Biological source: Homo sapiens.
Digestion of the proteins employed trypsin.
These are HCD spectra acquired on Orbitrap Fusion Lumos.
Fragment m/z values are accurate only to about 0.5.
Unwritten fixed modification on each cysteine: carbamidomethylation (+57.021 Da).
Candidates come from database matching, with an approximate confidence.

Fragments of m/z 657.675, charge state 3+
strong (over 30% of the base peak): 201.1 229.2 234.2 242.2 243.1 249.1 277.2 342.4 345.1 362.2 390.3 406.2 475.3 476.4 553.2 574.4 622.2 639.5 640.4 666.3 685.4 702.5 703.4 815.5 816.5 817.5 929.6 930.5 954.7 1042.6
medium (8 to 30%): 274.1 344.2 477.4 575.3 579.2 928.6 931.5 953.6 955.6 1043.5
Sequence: YLEFISECIIQ[Deamidated]VLQSK 0.55; alternatively YLEFISECIIQVLQSK via the M+1 peak 0.25
The 1 Da shift has two readings: isotope or deamidation.
Assignments (best match): y(2) = 234.2; y(3) = 362.2; y(4) = 475.3; y(5) = 574.4; y(6) = 703.4; y(7) = 816.5; y(8) = 929.6; b(2) = 277.2; b(3) = 406.2; b(4) = 553.2; b(5) = 666.3; b(8) = 1042.6; y(3)-H2O = 344.2; a(2) = 249.1; y(4) isotope = 476.4; y(5) isotope = 575.3; y(7) isotope = 817.5